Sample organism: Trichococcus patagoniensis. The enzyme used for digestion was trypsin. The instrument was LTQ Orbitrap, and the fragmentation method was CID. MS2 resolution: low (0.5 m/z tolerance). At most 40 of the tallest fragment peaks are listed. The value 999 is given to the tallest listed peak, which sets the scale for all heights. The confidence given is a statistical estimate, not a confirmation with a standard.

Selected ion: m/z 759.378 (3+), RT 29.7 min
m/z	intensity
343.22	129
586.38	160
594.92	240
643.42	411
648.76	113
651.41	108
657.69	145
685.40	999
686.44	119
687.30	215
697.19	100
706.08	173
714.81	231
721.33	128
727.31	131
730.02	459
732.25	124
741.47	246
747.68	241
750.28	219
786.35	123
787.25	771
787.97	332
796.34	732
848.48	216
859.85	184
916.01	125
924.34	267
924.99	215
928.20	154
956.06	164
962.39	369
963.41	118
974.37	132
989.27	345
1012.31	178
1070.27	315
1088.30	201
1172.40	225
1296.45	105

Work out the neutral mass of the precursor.
Neutral mass = 3 × (m/z − 1.00728) = 2275.112 Da.

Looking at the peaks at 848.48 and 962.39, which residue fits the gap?
They sit 113.91 apart, and that matches asparagine (N) (residue mass 114.04).

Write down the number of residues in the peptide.
The peptide has 19 residues.

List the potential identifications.
EGLEEM[Oxidation]LRNPENYPQATIR
Certainty: confident

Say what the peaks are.
685.40: y6; 343.22: y6 2+; 848.48: y7 +Y; 962.39: y8 +N; 594.92: y10 2+ +PE; 730.02: y12 2+ +RN; 786.35: y13 2+ +L; 859.85: y14 2+ +M[Oxidation]; 924.34: y15 2+ +E; 989.27: y16 2+ +E; 974.37: b8; 1088.30: b9 +N; 657.69: b11 2+ +PE; 714.81: b12 2+ +N; 796.34: b13 2+ +Y; 687.30: b6-H2O; 1296.45: b11-H2O; 648.76: b11-H2O 2+; 787.25: b13-H2O 2+; 686.44: y6 isotope; 963.41: y8 isotope

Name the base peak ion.
What appears at m/z 685.40 is y6, namely the last 6 residues (PQATIR), charge 1+.

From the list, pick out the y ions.
y6, y7, y8, y10, y12, y13, y14, y15 and y16.